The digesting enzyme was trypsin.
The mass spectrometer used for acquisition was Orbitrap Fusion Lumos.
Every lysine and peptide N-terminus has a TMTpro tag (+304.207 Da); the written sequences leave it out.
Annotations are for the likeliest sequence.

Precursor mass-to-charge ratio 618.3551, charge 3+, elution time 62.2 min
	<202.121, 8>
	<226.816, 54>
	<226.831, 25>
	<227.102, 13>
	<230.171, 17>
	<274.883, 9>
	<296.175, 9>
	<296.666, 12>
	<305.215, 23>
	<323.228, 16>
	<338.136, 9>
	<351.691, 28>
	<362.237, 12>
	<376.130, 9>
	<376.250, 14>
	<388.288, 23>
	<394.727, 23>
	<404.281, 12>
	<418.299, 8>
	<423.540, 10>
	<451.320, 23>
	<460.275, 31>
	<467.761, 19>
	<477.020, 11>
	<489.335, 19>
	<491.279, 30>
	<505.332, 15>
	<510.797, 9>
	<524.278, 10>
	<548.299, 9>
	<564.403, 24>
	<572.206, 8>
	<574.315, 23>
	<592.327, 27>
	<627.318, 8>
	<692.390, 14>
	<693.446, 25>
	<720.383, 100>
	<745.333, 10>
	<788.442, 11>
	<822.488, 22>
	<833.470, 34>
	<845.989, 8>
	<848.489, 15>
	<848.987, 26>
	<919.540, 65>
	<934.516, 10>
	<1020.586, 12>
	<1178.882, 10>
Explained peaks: 564.40 [y2 +KL]; 693.45 [y3 +E]; 822.49 [y4 +E]; 919.54 [y5 +P]; 460.28 [y5²⁺]; 1020.59 [y6 +T]; 510.80 [y6²⁺]; 362.24 [b1 +G]; 491.28 [b2 +E]; 592.33 [b3 +T]; 720.38 [b4 +Q]; 833.47 [b5 +L]; 934.52 [b6 +T]; 574.32 [b3-H2O]; 692.39 [a4]; 227.10 [internal PE]; 788.44 [internal PEEK]; 305.22 [tag ion]
Hits:
#1 GETQLTPEEKL [very strong, 99%]
Formula: C69[13C]14H139N15[15N]4O27
Calculated monoisotopic mass: 1852.0439 Da
Precursor mass error: -0.2 ppm
Intensity explained: 51%
Cleavages seen: 9 of 10
Cleavage: one end was not made by the enzyme
Order not fixed by the main ion series: K10-L11